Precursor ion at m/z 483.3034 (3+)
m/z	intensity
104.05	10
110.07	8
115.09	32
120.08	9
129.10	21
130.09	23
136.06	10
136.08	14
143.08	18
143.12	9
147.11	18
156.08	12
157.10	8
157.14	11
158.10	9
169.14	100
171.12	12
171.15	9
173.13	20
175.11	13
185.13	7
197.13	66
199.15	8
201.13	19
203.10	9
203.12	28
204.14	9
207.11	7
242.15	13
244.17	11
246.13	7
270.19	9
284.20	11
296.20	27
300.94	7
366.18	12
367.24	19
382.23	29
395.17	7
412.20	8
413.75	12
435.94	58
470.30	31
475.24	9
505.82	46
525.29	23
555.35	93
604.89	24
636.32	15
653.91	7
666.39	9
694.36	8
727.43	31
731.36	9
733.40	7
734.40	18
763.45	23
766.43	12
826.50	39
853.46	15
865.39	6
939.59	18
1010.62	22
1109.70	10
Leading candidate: AAPVVAIVGRPNVGK
ID confidence: 99%
Other possibilities: none
Modified residues: none
Elemental formula: C65H114N20O17
Monoisotopic mass: 1446.8671 Da
Precursor mass error: +14.7 ppm
Explained intensity: 47%
Backbone bonds with an ion: 9 of 14
Residues whose order the peaks leave open: G9-V13
Fragment ions: a2 at 115.09, y1-H2O at 129.10, y1-NH3 at 130.09, b2 at 143.08, y1 at 147.11, y2 at 204.14, internal VVA at 270.19, internal VAI at 284.20, internal PVV at 296.20, internal APVV at 367.24, y8(2+) at 413.75, y13(3+) at 435.94, y9(2+) at 470.30, y10(2+) at 505.82, y11(2+) at 555.35, y12(2+) at 604.89, y7 at 727.43, y8 at 826.50, y9 at 939.59, y10 at 1010.62, y11 at 1109.70

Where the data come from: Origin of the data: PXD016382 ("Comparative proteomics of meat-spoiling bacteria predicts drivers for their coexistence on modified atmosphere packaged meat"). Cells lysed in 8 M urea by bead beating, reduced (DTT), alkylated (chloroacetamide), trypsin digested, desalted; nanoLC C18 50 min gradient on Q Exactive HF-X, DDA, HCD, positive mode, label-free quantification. The sample: material: bacterial cells; medium: meat simulation medium; time: exponential growth phase. The digestion used trypsin. The instrument was Q Exactive HF-X, and the fragmentation method was HCD.